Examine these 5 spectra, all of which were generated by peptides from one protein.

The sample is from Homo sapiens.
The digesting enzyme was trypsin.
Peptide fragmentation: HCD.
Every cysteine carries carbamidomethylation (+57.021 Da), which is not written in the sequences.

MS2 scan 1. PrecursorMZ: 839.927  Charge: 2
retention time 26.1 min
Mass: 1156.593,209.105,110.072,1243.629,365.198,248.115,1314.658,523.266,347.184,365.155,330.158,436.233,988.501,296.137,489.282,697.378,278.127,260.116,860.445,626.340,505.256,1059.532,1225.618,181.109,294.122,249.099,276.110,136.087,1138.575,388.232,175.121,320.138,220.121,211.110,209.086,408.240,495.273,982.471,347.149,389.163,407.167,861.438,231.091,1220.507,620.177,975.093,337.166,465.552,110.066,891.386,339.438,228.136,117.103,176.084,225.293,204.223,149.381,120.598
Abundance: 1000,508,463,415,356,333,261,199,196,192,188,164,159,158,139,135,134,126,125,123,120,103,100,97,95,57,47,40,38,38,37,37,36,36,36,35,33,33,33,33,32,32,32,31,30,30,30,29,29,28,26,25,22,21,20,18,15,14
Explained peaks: immonium H = 110.072 | y1 = 175.121 | int(HA-CO) = 181.109 | int(HA) = 209.105 | b2-NH3 = 211.110 | b2 = 228.136 | int(HAS-H2O) = 278.127 | int(HAS) = 296.137 | int(QHA) = 337.166 | b3-H2O = 347.184 | b3 = 365.198 | y3 = 388.232 | a4 = 408.240 | b4 = 436.233 | y4 = 489.282 | a5 = 495.273 | b5-H2O = 505.256 | b5 = 523.266 | y5 = 626.340 | y6 = 697.378 | y7 = 860.445 | b10 = 982.471 | y9 = 988.501 | y10 = 1059.532 | y11-H2O = 1138.575 | y11 = 1156.593 | y12-H2O = 1225.618 | y12 = 1243.629 | y13 = 1314.658
First choice: VQHASPAGAYAHTVNR
Confidence in the match: 99%
Other possibilities: none

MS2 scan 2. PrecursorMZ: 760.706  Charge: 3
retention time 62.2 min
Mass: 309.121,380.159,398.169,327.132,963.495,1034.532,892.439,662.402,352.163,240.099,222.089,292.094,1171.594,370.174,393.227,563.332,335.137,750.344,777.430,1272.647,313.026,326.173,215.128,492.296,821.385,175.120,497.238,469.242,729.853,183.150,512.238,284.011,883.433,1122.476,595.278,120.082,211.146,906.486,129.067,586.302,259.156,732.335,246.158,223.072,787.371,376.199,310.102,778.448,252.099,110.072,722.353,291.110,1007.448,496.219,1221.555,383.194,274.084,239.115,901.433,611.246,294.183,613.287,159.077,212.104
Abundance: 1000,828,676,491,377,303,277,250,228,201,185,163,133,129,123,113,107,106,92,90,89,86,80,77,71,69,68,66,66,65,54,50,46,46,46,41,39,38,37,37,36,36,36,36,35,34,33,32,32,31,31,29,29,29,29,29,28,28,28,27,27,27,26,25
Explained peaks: immonium H = 110.072 | immonium F = 120.082 | int(AG) = 129.067 | int(SA) = 159.077 | y1 = 175.120 | int(PL-CO) = 183.150 | int(PL) = 211.146 | a2 = 212.104 | b2-H2O = 222.089 | b2-NH3 = 223.072 | int(TH) = 239.115 | b2 = 240.099 | y2 = 246.158 | b3-H2O = 309.121 | b3-NH3 = 310.102 | int(PLD) = 326.173 | b3 = 327.132 | a4 = 370.174 | y3-NH3 = 376.199 | b4-H2O = 380.159 | int(PLDG) = 383.194 | y3 = 393.227 | b4 = 398.169 | a5 = 469.242 | y4 = 492.296 | b5 = 497.238 | int(PLDGE) = 512.238 | y5 = 563.332 | y11++ = 586.302 | int(PLDGET) = 613.287 | y6 = 662.402 | y14++ = 729.853 | y7 = 777.430 | y15++ = 787.371 | y17-H2O++ = 883.433 | y17++ = 892.439 | y9 = 963.495 | y10 = 1034.532 | y11 = 1171.594 | y12 = 1272.647
First choice: (pyro)-QQSAVPLDGETHAGEDVAVFAR
Confidence in the match: 99%
Other possibilities: none

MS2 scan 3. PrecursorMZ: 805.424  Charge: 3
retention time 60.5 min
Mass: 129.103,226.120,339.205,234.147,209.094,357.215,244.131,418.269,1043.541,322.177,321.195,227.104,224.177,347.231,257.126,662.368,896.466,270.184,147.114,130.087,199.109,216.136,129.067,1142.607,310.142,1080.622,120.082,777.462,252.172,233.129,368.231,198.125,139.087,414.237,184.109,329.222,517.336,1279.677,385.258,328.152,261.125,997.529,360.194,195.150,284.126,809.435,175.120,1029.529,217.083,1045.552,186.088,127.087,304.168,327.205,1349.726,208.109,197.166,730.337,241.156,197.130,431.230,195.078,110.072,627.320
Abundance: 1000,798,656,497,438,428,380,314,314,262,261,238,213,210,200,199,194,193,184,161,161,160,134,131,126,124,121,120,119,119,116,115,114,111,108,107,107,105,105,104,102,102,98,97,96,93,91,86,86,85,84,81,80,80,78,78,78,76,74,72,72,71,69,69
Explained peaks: immonium F = 120.082 | y1-H2O = 129.103 | y1-NH3 = 130.087 | y1 = 147.114 | b4-NH3++ = 199.109 | a2 = 216.136 | b2-H2O = 226.120 | b2-NH3 = 227.104 | int(PY-CO) = 233.129 | y2 = 234.147 | b2 = 244.131 | int(PY) = 261.125 | int(GPE) = 284.126 | int(PET-H2O) = 310.142 | int(PET) = 328.152 | a3 = 329.222 | b3-H2O = 339.205 | y3 = 347.231 | b3 = 357.215 | int(PYV) = 360.194 | b4 = 414.237 | y4 = 418.269 | int(PYVA) = 431.230 | y5 = 517.336 | y7 = 777.462 | y18-CH4SO++ = 997.529 | y18++ = 1029.529 | y9 = 1080.622 | y12-CH4SO = 1349.726
First choice: DKLGPETFLAM(ox)DRFPYVALSK
Confidence in the match: 99%
Other possibilities: none

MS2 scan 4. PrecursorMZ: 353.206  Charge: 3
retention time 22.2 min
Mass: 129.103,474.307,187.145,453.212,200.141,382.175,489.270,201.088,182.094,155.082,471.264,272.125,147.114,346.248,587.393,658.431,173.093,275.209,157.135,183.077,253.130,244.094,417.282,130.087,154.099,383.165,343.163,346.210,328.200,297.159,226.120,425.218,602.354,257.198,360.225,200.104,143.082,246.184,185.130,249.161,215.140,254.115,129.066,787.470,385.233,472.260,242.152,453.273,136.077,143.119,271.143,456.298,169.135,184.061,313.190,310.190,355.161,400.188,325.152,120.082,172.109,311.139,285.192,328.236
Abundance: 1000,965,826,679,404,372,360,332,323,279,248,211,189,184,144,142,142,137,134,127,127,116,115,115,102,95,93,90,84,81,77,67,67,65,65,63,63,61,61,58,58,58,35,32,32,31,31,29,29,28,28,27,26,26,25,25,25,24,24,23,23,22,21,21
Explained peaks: int(GA) = 129.066 | y1-H2O = 129.103 | y1-NH3 = 130.087 | int(AA) = 143.082 | y1 = 147.114 | int(AL-CO) = 157.135 | a2 = 172.109 | int(AE-CO) = 173.093 | b2-H2O = 182.094 | b2-NH3 = 183.077 | int(AL) = 185.130 | b2 = 200.104 | int(AK) = 200.141 | int(AE) = 201.088 | int(ALG) = 242.152 | b3-H2O = 253.130 | b3-NH3 = 254.115 | y2-H2O = 257.198 | b3 = 271.143 | int(AAE) = 272.125 | y2 = 275.209 | int(ALGA) = 313.190 | int(GAAK) = 328.200 | y3-H2O = 328.236 | int(AAEA) = 343.163 | y3 = 346.248 | b4-H2O = 382.175 | b4-NH3 = 383.165 | y8-H2O++ = 385.233 | b4 = 400.188 | y4 = 417.282 | b5-H2O = 453.212 | y5 = 474.307 | y6 = 587.393 | y7 = 658.431 | y8 = 787.470
First choice: QAAEALGAAKK
Confidence in the match: 99%
Other possibilities: none

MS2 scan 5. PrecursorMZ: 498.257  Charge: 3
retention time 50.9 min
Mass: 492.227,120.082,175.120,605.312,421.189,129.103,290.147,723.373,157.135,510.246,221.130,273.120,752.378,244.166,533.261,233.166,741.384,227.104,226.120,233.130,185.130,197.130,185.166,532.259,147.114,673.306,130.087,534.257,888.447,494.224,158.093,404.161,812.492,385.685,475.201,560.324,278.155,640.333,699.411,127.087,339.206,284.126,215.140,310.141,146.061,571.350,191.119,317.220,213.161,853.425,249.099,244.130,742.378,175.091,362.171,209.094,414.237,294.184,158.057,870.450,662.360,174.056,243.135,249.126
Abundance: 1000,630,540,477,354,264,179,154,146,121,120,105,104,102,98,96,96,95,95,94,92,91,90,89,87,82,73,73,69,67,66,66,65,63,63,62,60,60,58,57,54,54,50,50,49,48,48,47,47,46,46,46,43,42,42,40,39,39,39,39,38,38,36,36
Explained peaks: immonium F = 120.082 | int(LA-CO) = 157.135 | y1-NH3 = 158.093 | y1 = 175.120 | int(LA) = 185.130 | int(TF-CO) = 221.130 | b2-H2O = 226.120 | b2-NH3 = 227.104 | b2 = 244.130 | int(TF) = 249.126 | y2-NH3 = 273.120 | int(GPE) = 284.126 | y2 = 290.147 | b3-H2O = 339.206 | y3-NH3 = 404.161 | b4 = 414.237 | y3 = 421.189 | y4-NH3 = 475.201 | y4 = 492.227 | y5 = 605.312 | b6 = 640.333 | b7-H2O = 723.373 | b7 = 741.384 | y6 = 752.378 | y7 = 853.425 | b8-H2O = 870.450 | b8 = 888.447
First choice: DKLGPETFLAMDR
Confidence in the match: 98%
Other possibilities: none

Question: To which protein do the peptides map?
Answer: Alkaline phosphatase, germ cell type (ALPG, P10696).

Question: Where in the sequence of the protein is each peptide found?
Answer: QAAEALGAAKK (34-44), DKLGPETFLAMDR (80-92), DKLGPETFLAMDRFPYVALSK (80-100), VQHASPAGAYAHTVNR (170-185), QQSAVPLDGETHAGEDVAVFAR (440-461).

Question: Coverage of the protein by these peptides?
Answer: The peptides include 70 of the 532 residues of the protein (13%).